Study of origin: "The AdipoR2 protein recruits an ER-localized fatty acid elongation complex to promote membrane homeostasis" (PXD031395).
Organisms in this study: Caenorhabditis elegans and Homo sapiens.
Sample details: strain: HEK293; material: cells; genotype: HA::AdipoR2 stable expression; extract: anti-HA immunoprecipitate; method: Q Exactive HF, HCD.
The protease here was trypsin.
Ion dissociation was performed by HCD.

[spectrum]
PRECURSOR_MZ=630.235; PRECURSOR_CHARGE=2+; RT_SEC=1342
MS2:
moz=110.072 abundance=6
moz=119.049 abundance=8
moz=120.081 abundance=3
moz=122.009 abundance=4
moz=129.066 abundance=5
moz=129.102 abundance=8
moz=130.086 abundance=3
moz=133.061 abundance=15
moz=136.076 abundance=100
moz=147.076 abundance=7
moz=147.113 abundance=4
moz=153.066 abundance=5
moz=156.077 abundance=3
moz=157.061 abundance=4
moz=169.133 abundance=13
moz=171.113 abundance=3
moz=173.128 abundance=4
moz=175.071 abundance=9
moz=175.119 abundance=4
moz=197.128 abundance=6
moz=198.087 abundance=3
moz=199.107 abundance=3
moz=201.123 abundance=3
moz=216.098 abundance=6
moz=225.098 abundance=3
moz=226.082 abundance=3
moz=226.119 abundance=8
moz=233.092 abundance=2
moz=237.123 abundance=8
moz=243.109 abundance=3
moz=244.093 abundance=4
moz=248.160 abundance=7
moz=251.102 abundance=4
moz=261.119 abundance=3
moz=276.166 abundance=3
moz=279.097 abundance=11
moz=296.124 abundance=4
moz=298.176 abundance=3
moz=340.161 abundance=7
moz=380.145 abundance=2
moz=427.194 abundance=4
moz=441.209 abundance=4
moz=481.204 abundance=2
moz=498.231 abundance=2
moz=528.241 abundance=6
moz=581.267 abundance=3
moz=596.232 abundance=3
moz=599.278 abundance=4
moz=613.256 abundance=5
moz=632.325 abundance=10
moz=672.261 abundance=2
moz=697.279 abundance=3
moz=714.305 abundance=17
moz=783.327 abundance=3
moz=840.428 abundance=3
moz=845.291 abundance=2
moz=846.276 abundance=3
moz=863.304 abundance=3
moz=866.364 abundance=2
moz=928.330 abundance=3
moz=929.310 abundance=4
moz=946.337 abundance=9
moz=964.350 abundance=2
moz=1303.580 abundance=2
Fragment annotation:
133.061: y1
296.124: y2
199.107: b2
441.209: b4
528.241: b5
599.278: b6
714.305: b7
863.304: b8
964.350: b9
279.097: y2-NH3
380.145: y3-NH3
581.267: b6-H2O
697.279: b7-NH3
845.291: b8-H2O
846.276: b8-NH3
946.337: b9-H2O
171.113: a2
226.119: int. PQ
243.109: int. QN
340.161: int. PQN
427.194: int. PQNS
498.231: int. PQNSA
613.256: int. PQNSAD
136.076: imm. Y
First choice: TPQNSADC[Methylthio]TYN
Assignment confidence: 0.99
Other possibilities: none in contention
Formula: C49H74N14O21S2
Share of listed intensity explained: 55%
Backbone bonds with an ion: 8 of 10
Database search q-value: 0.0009
Observed mass: 1258.455 Da
Residues whose order the peaks leave open: T1-P2, Q3-N4